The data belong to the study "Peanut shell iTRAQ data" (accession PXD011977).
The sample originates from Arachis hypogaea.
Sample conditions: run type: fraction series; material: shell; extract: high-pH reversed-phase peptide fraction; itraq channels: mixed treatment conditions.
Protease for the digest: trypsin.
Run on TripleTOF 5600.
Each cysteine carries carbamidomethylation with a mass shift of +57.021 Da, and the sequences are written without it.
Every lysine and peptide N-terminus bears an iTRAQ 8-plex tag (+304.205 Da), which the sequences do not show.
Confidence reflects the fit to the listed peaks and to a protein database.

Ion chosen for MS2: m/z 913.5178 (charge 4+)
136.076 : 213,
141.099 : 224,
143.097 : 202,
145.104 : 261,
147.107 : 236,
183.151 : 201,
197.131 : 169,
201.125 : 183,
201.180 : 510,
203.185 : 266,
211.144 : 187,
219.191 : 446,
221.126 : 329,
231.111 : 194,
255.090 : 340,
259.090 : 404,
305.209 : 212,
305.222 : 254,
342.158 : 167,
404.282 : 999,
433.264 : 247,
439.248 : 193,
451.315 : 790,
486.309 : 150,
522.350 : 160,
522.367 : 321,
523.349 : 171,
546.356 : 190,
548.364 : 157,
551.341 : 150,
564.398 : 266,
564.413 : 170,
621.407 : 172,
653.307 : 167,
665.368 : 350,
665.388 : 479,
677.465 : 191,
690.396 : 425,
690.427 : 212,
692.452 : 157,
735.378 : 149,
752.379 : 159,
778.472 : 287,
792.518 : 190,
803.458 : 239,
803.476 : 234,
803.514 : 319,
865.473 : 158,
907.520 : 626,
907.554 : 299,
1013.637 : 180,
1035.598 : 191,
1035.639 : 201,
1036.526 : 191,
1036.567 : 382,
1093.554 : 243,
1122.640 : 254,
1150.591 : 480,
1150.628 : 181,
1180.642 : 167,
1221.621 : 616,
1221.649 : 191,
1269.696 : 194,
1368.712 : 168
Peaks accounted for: 451.315 [y1] | 522.350 [y2] | 621.407 [y3] | 692.452 [y4] | 433.264 [b1] | 690.396 [b4] | 803.476 [b5] | 1013.637 [b7] | 1180.642 [b19++] | 1269.696 [b21-H2O++] | 305.209 [cleaved tag]
Best candidate: QSAVIPLLDLAQQQHGGWLPVSAMNAVAK (prob. 90%)
Elemental formula: C150[13C]14H268N44[15N]2O45S
Theoretical neutral mass: 3650.0228 Da
Matched intensity: 17%
Likely interfering peptide: VFNLEEGGAFTFSGADDLLK/3 at m/z 913.49, with 551.341 [b2] | 564.398 [y2] | 665.388 [b3] | 778.472 [b4] | 1150.591 [b8] | 1221.621 [b9]